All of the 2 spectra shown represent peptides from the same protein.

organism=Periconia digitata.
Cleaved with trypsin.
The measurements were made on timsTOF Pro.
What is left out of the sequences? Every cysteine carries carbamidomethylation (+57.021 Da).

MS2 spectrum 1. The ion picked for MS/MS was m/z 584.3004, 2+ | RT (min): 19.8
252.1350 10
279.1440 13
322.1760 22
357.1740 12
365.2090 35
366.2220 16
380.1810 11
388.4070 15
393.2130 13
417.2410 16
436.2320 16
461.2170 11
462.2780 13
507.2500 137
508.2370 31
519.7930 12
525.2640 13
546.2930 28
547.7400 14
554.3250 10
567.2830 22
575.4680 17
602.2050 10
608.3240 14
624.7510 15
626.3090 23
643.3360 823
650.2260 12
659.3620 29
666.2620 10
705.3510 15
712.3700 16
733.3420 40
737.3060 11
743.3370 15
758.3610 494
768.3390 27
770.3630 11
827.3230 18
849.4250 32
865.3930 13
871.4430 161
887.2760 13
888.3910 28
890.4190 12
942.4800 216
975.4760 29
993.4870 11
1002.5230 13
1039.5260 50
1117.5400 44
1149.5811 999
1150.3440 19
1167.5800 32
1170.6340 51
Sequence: QPAIDPELER - 0.99
Assignments:
643.3360 y5
758.3610 y6
942.4800 y8
871.4430 y7
507.2500 b5-H2O
1039.5260 y9
733.3420 b7-H2O
508.2370 b5-NH3
975.4760 b9-H2O
546.2930 y4
626.3090 y5-NH3
322.1760 y5^2
417.2410 y3
436.2320 y7^2
525.2640 b5
393.2130 b4-NH3
279.1440 b3-H2O
993.4870 b9

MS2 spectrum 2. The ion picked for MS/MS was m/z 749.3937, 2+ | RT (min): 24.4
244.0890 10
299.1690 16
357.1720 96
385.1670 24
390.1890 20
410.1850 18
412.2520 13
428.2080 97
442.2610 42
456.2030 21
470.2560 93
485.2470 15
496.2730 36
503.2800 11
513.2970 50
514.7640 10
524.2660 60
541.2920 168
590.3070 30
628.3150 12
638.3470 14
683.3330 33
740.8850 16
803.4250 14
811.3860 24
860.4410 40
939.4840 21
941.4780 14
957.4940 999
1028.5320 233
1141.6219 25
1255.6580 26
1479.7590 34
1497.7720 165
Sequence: IENLAPGGGVSLDQK - 0.99
Assignments:
957.4940 y10
1028.5320 y11
541.2920 b5
1497.7720 prec
428.2080 int. ENLA
357.1720 b3
470.2560 b4
524.2660 b5-NH3
513.2970 a5
442.2610 a4
860.4410 y9
590.3070 y5
1255.6580 y13
1141.6219 y12
939.4840 y10-H2O
390.1890 y3
740.8850 prec-NH3^2
299.1690 int. NLA
803.4250 y8
638.3470 b6
503.2800 y4
514.7640 y11^2
244.0890 int. EN

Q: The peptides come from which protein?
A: Altered inheritance of mitochondria protein 21 (PDIGIT_LOCUS13739, A0A9W4USB4).

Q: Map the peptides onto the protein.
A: QPAIDPELER (457-466), IENLAPGGGVSLDQK (954-968).

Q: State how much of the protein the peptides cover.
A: Sequence coverage: 25/999 residues, 3%.